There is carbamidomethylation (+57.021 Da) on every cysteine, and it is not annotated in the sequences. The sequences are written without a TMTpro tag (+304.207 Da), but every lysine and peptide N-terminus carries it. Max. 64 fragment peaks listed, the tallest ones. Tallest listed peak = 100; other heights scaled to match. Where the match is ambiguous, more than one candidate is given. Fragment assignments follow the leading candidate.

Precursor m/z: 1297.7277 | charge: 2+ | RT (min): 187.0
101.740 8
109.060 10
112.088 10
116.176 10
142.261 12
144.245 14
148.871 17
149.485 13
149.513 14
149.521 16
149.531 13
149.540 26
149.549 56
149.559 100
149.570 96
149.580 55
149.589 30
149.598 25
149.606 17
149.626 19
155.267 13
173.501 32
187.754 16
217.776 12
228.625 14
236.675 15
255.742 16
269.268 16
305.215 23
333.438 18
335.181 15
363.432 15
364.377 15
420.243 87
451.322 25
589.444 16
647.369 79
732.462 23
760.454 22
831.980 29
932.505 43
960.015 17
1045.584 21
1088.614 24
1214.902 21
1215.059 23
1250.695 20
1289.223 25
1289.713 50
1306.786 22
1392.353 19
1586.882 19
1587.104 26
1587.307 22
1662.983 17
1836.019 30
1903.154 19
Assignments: b1 420.243 | b3 647.369 | b6 932.505 | y12++ 831.980 | y1 451.322 | p-NH3++ 1289.223 | a4 732.462 | intact tag 305.215 | b4 760.454 | b7 1045.584 | y8 1250.695 | y12 1662.983 | imm R-NH3 112.088
Suggested sequence: DVQIGDIVTVGECRPLSK
Match confidence: 90%
Chemical formula: C100[13C]14H194N26[15N]4O35S
Precursor error: +0.5 ppm
Cleavages seen: 7 of 17
Precursor neutral mass: 2593.441 Da

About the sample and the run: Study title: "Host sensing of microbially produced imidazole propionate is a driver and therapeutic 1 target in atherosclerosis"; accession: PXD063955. Source organism: Mus musculus. Proteolysis: trypsin. Fragmentation: HCD; instrument: Orbitrap Fusion.